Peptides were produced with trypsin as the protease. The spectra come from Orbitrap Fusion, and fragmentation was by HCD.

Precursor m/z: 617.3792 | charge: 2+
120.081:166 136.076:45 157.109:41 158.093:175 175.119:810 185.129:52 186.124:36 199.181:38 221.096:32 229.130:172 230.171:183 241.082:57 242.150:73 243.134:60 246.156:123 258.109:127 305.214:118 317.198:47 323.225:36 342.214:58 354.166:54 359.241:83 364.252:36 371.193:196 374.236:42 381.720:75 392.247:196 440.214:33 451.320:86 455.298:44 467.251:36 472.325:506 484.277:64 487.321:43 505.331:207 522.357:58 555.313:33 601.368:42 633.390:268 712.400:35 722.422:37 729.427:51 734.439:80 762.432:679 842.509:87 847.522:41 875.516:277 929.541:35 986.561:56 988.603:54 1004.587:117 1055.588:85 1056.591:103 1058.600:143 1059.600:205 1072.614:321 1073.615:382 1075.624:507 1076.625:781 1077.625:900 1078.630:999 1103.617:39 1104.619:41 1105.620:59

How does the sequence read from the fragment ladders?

Converting the precursor at m/z 617.3792 (2+) to neutral mass gives 1232.744 Da.

y series, reading in from the C-terminus, initial value water plus a proton (19.018):
y1 175.119: +156.101 = R
y2 246.156: +71.037 = A
y3 359.241: +113.085 = L/I
y4 472.325: +113.084 = L/I
y5 601.368: +129.043 = E
y6 729.427: +128.059 = Q
y7 842.509: +113.082 = L/I
Intact peptide (MH+) less the final y ion: 391.24 = S with the terminal +304.21

b ions read from the N-terminal end; the starting point is a proton (1.007):
b1 392.247: +391.240 = S with the terminal +304.21
b2 505.331: +113.084 = L/I
b3 633.390: +128.059 = Q
b4 762.432: +129.042 = E
b5 875.516: +113.084 = L/I
b6 988.603: +113.087 = L/I
Spacing between the final b ion and MH+ minus water: 227.14 = a gap that may be A + R, or L/I + N, or Q + V (this step gives no order)

(tmtpro)-SLQELLAR is the matched peptide, and its calculated mass is 1232.741 Da. These steps cannot tell L from I.

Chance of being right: 99%
Fragment matches: [(157.11, "y1-18"), (158.09, "y1-17"), (175.12, "y1"), (229.13, "y2-17"), (246.16, "y2"), (305.21, "cleaved tag"), (342.21, "y3-17"), (359.24, "y3"), (364.25, "a1"), (371.19, "internal-LQE"), (392.25, "b1"), (455.30, "y4-17"), (472.33, "y4"), (484.28, "internal-LQEL"), (487.32, "b2-18"), (505.33, "b2"), (601.37, "y5"), (633.39, "b3"), (712.40, "y6-17"), (729.43, "y6"), (734.44, "a4"), (762.43, "b4"), (842.51, "y7"), (847.52, "a5"), (875.52, "b5"), (988.60, "b6")]